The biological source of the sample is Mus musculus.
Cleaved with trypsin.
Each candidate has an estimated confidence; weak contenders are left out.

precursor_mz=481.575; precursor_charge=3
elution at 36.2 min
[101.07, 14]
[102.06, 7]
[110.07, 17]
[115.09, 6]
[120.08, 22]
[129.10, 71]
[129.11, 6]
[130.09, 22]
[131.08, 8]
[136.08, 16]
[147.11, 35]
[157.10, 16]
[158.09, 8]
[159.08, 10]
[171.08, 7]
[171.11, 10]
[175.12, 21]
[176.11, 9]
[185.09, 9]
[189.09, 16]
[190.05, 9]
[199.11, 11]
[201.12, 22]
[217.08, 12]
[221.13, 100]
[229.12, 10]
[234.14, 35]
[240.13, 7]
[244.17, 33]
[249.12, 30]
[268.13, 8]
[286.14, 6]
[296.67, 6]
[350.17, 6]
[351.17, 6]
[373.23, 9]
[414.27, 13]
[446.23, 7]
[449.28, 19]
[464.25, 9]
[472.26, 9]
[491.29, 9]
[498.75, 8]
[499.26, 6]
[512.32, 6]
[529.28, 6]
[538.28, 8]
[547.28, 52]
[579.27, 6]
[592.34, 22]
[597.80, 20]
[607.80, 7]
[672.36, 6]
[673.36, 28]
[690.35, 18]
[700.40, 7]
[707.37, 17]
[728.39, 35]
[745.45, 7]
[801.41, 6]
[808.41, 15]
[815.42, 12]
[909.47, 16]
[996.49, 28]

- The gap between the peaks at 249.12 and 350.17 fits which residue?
  That is a gap of 101.05, so it matches threonine (T) (residue mass 101.05).

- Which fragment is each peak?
  221.13 is a2, 129.10 is y1-H2O, 547.28 is y10++, 147.11 is y1, 249.12 is b2, 996.49 is y9, 130.09 is y1-NH3, 592.34 is y5, 120.08 is immonium F, 597.80 is y11++, 707.37 is y6, 189.09 is ST internal, 909.47 is y8, 157.10 is PS-CO internal, 808.41 is y7, 217.08 is TD internal, 199.11 is TP internal, 171.11 is TP-CO internal, 491.29 is y4, 185.09 is PS internal, 538.28 is y10-H2O++, 498.75 is y9++, 268.13 is TPS-H2O internal, 446.23 is y8-H2O++, 171.08 is ST-H2O internal, 286.14 is TPS internal, 296.67 is y5++, 350.17 is b3, 129.11 is immonium R

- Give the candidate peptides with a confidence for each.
  TFTPSTTDTSTRK (very strong, 99%)

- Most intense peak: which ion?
  The ion observed at m/z 221.13 is a2. It represents the first 2 residues (TF), charge 1+, minus CO.

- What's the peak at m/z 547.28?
  The ion y10++ accounts for m/z 547.28: the last 10 residues (PSTTDTSTRK), charge 2+.